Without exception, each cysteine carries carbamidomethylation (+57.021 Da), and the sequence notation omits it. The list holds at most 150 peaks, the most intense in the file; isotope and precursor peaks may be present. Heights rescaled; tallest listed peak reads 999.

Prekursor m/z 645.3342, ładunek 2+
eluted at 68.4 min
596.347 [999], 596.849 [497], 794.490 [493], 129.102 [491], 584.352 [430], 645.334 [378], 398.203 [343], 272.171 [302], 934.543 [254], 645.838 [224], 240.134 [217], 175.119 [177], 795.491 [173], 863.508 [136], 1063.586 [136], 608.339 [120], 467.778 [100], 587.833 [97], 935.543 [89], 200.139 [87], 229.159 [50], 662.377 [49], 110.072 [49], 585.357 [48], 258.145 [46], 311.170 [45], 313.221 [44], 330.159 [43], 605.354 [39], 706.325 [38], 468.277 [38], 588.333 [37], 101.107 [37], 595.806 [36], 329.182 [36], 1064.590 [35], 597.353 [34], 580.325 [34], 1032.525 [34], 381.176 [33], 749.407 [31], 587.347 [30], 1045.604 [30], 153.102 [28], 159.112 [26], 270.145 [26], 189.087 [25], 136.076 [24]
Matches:
#1 KEAS[+79.9663]PIPIAQR (99%)
Mods: phosphorylation on S4; Chemical formula: C53H93N16O19P; Monoisotopic mass: 1288.6541 Da; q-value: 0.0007; Protein: RRM domain-containing protein (rbm-25, H2L2D0); Protein's organism: Caenorhabditis elegans; Precursor neutral mass: 1288.654 Da; Order not shown by the fragments: K1-E2, P5-I6, P7-Q10
Ion assignments:
596.35	prec-H3PO4++
596.85	prec-H3PO4++ isotope
794.49	y7+
584.35	y5+
645.33	prec++
398.20	b4-H3PO4+
934.54	y9-H3PO4+
645.84	prec++ isotope
240.13	b2-H2O+
175.12	y1+
795.49	y7+ isotope
863.51	y8-H3PO4+
1063.59	y10-H3PO4+
608.34	b6-H3PO4+
467.78	y9-H3PO4++
935.54	y9-H3PO4+ isotope
585.36	y5+ isotope
258.15	b2+
311.17	b3-H2O+
468.28	y9-H3PO4++ isotope
101.11	a1+
329.18	b3+
1064.59	y10-H3PO4+ isotope
597.35	prec-H3PO4++ 2nd isotope
1032.53	y9+

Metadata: The sample was sourced from Caenorhabditis elegans. Sample details: material: whole animals, neuronal proteins labelled by TurboID; genotype: pkc-1(nj3) loss of function; pan-neuronal TurboID; time: young adult; extract: streptavidin-enriched proteins, phosphopeptides. Cleavage enzyme: trypsin. For these measurements the instrument was Q Exactive HF and fragmentation was done by HCD.